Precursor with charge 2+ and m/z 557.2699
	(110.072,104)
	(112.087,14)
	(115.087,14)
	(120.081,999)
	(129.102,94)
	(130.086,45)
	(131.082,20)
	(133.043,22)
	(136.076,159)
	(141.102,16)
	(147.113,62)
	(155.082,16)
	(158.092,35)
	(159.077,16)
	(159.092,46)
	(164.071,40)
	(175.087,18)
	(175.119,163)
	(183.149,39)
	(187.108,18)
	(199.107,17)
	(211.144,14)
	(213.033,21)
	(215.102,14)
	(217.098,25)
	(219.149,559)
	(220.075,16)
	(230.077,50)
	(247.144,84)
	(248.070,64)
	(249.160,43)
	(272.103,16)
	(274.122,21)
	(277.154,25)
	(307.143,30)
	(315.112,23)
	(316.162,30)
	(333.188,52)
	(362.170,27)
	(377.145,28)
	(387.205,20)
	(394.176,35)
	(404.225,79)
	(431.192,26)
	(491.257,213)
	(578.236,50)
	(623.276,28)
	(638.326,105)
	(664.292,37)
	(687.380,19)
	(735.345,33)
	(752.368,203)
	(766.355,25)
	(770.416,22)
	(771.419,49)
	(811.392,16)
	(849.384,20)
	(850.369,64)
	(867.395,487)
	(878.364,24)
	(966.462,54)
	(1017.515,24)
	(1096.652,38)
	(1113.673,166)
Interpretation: FVDNFSAGTR (confidence 99%)
PTMs: none
Calculated monoisotopic mass: 1112.5251 Da
Mass error: +0.2 ppm
Matched intensity: 69%
Cleavages seen: 8 of 9
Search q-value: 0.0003
Neutral mass: 1112.525 Da
Matched peaks: 120.081 [imm. F], 219.149 [a2], 867.395 [y8], 491.257 [y5], 752.368 [y7], 175.119 [y1], 638.326 [y6], 247.144 [b2], 404.225 [y4], 850.369 [y8-NH3], 966.462 [y9], 333.188 [y3], 230.077 [int(DN)], 158.092 [y1-NH3], 735.345 [y7-NH3], 316.162 [y3-NH3], 623.276 [b5], 377.145 [int(DNF)], 362.170 [b3], 849.384 [y8-H2O], 131.082 [int(SA-CO)], 187.108 [int(VD-CO)], 159.077 [int(SA)], 112.087 [imm. R-NH3], 215.102 [int(VD)]

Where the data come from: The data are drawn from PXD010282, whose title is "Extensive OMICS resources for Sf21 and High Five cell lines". The study's record names Spodoptera frugiperda and Trichoplusia ni. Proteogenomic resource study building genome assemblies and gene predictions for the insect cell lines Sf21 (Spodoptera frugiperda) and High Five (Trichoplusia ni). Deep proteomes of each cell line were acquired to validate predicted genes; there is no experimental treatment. Sample conditions: strain: Sf21; material: cells; extract: tryptic peptides, high pH reversed-phase prefractionated; method: MaxQuant Andromeda peak list, HCD FTMS. The peptides come from proteins digested with trypsin. Fragments with a clear isotope pattern were recalculated as singly charged ions.